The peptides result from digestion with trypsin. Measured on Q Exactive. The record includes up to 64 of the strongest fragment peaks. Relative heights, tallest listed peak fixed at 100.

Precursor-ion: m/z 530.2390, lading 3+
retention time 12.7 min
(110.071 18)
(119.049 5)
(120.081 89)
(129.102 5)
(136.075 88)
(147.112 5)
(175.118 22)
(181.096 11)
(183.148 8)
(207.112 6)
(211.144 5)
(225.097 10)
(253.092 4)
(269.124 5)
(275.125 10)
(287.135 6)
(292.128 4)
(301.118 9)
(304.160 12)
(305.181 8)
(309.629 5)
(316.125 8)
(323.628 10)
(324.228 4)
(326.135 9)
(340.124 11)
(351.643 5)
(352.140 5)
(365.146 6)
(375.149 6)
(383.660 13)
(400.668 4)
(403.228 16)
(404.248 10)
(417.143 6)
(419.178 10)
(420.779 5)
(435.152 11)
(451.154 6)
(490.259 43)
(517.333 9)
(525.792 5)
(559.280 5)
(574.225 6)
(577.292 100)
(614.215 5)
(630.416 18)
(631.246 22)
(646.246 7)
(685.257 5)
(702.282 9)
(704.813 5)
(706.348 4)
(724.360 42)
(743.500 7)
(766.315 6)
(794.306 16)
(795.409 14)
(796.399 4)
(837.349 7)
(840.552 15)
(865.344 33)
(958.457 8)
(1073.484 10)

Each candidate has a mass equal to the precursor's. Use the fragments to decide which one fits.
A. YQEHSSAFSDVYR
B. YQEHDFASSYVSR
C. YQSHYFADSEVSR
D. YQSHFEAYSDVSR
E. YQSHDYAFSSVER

Result: E, YQSHDYAFSSVER.

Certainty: confident, 99%
Interpreted peaks: y5 (577.29), immonium F (120.08), immonium Y (136.08), y4 (490.26), y6 (724.36), b7 (865.34), b5 (631.25), y1 (175.12), immonium H (110.07), y3 (403.23), b6 (794.31), y2 (304.16), internal-SHD (340.12), y9 (1073.48), internal-SH (225.10), y8 (958.46), b5^2+ (316.13), a7 (837.35), y2-NH3 (287.14), a6 (766.32), y5-H2O (559.28), y12-NH3^2+ (704.81), b5-NH3 (614.22), internal-HD (253.09), b2 (292.13), y6-H2O (706.35)